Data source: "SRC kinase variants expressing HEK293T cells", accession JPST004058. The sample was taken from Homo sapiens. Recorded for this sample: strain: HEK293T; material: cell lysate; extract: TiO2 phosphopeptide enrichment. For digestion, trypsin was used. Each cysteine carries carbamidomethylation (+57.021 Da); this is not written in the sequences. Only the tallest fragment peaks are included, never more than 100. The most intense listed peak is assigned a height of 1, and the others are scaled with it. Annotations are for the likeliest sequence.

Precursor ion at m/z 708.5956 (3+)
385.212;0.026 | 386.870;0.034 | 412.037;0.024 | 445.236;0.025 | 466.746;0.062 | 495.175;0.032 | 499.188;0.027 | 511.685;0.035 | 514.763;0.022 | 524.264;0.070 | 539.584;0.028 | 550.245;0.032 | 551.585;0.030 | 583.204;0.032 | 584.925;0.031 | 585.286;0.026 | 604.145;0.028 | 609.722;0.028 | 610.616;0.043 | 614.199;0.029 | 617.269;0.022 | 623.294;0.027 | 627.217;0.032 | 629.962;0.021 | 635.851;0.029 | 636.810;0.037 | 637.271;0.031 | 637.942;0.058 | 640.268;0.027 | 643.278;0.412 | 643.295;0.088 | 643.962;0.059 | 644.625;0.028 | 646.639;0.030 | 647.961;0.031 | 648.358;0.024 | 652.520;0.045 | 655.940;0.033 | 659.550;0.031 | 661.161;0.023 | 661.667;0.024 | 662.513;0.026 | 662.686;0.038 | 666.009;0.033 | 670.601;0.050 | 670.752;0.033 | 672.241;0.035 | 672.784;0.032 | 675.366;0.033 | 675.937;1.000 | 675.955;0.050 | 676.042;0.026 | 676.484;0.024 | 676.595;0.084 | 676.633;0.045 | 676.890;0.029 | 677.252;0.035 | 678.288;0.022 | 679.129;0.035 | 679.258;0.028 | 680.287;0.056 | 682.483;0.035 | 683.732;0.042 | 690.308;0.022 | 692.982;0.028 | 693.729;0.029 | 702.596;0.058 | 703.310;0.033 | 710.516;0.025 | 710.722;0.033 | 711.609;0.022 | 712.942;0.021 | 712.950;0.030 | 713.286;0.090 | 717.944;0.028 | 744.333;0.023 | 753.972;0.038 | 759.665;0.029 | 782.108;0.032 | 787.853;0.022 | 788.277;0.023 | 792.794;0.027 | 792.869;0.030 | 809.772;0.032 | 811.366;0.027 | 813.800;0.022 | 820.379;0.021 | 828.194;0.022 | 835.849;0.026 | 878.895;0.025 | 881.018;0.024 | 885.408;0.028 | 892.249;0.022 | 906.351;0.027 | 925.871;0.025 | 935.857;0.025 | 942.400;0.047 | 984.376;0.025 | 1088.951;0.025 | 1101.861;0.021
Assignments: none
Putative peptide: unidentified
Precursor neutral mass: 2122.765 Da